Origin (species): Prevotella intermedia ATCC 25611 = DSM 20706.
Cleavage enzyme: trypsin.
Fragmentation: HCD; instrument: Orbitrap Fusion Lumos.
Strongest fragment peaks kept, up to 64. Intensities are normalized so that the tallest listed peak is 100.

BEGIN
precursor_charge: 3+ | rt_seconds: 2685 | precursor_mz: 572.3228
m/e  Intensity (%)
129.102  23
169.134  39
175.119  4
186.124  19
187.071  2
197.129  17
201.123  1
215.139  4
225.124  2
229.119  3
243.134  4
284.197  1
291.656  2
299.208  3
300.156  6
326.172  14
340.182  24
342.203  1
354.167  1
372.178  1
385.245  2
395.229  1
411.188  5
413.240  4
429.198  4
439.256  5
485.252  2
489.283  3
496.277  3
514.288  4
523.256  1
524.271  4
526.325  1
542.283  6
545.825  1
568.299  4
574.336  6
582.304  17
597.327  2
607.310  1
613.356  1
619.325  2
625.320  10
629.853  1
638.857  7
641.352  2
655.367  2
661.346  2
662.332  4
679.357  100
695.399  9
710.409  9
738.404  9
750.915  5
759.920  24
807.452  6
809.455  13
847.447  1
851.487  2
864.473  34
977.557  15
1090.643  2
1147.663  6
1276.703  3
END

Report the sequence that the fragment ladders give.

The precursor ion at m/z 572.3228 carries charge 3+, so its neutral mass is 1713.947 Da.

y fragments, read from the C-terminus, starting with one water and one proton (19.018):
y1 175.119: +156.101 = R
y3 485.252: +310.133 = a gap consistent with F + Y
y4 582.304: +97.052 = P
y5 679.357: +97.053 = P
y6 807.452: +128.095 = K
y7 864.473: +57.021 = G
y8 977.557: +113.084 = L/I
y9 1090.643: +113.086 = L/I
y10 1147.663: +57.020 = G
y11 1276.703: +129.040 = E
Subtracting the last y ion from MH+: 438.25 = unidentified residues

In the b series, reading runs from the N-terminus and begins at a proton (1.007):
b2 197.129: +196.122 = a gap consistent with P + V
b3 326.172: +129.043 = E
b4 439.256: +113.084 = L/I
b5 568.299: +129.043 = E
b6 625.320: +57.021 = G
b7 738.404: +113.084 = L/I
b8 851.487: +113.083 = L/I

Sequence with mass gaps: <gap 196.122>ELEGLLGKPP<gap 310.133>R. Leu and Ile weigh the same, so both are written L.

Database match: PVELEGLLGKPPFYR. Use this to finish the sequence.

196.122 Da is PV, whose residues add up to 196.121.
310.133 Da is FY, whose residues add up to 310.132.
Its calculated mass is 1713.945 Da, and the precursor gives 1713.947.

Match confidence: high
Fragment ions: 169.134 a2, 175.119 y1, 186.124 int(GK), 187.071 int(EG), 197.129 b2, 201.123 int(VE-CO), 215.139 int(EL-CO), 225.124 int(EL-H2O), 229.119 int(VE), 243.134 int(EL), 284.197 int(GLL), 291.656 y4^2, 299.208 int(LGK), 300.156 int(LEG), 326.172 b3, 340.182 y5^2, 342.203 int(VEL), 354.167 int(ELE-H2O), 372.178 int(ELE), 413.240 int(LEGL), 429.198 int(ELEG), 439.256 b4, 485.252 y3, 489.283 y8^2, 545.825 y9^2, 568.299 b5, 574.336 y10^2, 582.304 y4, 597.327 a6, 607.310 b6-H2O, 625.320 b6, 629.853 y11-H2O^2, 638.857 y11^2, 662.332 y5-NH3, 679.357 y5, 695.399 y12^2, 710.409 a7, 738.404 b7, 750.915 y13-H2O^2, 759.920 y13^2, 807.452 y6, 809.455 y14^2, 847.447 y7-NH3, 851.487 b8, 864.473 y7, 977.557 y8, 1090.643 y9, 1147.663 y10, 1276.703 y11